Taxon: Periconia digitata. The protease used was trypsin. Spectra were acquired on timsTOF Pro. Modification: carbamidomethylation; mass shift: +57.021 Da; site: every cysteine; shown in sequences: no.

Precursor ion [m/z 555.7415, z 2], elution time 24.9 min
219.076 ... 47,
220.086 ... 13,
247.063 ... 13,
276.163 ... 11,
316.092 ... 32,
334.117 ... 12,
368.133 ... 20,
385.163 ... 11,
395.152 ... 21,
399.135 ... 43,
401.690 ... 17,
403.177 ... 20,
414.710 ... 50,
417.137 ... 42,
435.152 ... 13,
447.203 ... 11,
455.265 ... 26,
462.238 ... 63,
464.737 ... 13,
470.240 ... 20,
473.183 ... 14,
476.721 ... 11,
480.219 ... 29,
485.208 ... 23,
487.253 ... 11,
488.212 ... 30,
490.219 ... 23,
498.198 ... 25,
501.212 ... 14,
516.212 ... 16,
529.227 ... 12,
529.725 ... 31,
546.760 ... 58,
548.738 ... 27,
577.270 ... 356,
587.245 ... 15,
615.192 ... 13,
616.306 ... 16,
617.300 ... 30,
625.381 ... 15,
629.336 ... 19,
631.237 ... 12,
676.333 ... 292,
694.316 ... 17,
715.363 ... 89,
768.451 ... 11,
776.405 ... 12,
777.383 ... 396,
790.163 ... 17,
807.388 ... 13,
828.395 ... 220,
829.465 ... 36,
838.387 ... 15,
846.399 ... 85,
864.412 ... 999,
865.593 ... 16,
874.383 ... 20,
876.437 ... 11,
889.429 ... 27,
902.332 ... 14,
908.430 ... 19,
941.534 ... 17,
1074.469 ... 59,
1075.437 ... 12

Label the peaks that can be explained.
y2	276.163
y3	462.238
y4	577.270
y5	676.333
y6	777.383
y7	864.412
b4	435.152
y7-H2O	846.399
b3-H2O	316.092
b4-H2O	417.137
b5-H2O	516.212
b6-H2O	631.237
a2	219.076
STVD internal	403.177

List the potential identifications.
DMSTVDWTR, probability 0.99